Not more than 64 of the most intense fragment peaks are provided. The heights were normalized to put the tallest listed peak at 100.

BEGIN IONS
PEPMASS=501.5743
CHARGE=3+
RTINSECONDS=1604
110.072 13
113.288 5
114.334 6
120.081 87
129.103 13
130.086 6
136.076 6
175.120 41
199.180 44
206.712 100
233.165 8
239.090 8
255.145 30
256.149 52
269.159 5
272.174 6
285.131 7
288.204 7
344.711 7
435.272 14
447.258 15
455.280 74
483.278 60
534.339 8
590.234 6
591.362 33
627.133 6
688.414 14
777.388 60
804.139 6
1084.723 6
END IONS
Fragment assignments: immonium H 110.072, immonium F 120.081, y1 175.120, y2 288.204, y6++ 344.711, y3 435.272, y4 534.339, y5 591.362, y6 688.414
Assignment: M[Oxidation]QDHATDPGVFIR (prob. 0.99)
Mods: oxidation on M1; Elemental formula: C64H99N19O21S; Mass error: +1.8 ppm; Explained intensity: 30%; Bond coverage: 6 of 12; Protein match: Methylmalonyl Co-A mutase-associated GTPase MeaB (PFDSM3638_09805, A0A5C0XRZ0); Taxon: Pyrococcus furiosus; Observed mass: 1501.701 Da; Order not shown by the fragments: M1-D7

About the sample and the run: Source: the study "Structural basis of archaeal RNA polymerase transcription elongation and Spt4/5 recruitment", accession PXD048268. The sample material stems from Pyrococcus furiosus. Conditions of this sample: strain: HisOnly; material: His-tag affinity eluate from cell lysate; genotype: plasmid expressing 6xHis-tag only; treatment: pulldown bait: His-tag only (control); time: 12 hours growth; medium: half-strength SME with yeast extract, peptone, pyruvate; setting: 95 °C, anaerobic. The proteins were cleaved with trypsin. Which instrument? Q Exactive HF.